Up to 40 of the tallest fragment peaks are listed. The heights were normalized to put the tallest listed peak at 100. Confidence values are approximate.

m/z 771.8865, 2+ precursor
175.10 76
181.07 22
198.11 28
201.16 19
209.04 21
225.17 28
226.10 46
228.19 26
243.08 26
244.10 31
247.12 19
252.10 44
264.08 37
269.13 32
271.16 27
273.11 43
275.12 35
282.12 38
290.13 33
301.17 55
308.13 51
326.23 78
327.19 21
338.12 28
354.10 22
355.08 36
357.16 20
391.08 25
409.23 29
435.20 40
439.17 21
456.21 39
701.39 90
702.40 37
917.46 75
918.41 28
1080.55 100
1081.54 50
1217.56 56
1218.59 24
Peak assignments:
175.10: y(1) +R
701.39: y(7)
409.23: y(8)++ +D
917.46: y(9) +T
1080.55: y(10) +Y
1217.56: y(11) +H
326.23: b(3) +STH
271.16: y(2)-NH3
308.13: b(3)-H2O
435.20: a(4)
702.40: y(7) isotope
918.41: y(9) isotope
1081.54: y(10) isotope
1218.59: y(11) isotope
Peptide matches:
- STHHYTDSVGGILR - fairly confident, 90%
PTMs: none | Calculated mass: 1541.7587 Da | Intensity explained: 49% | Protein: Multidrug efflux pump subunit AcrB (acrB, P31224) | Location: 523-536

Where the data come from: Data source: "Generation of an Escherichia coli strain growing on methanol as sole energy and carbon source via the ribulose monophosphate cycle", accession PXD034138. Sampled organism(s): Escherichia coli. The digesting enzyme was trypsin. MS/MS acquired on Orbitrap Fusion Lumos. Expect fragment mass errors of up to 0.5 m/z.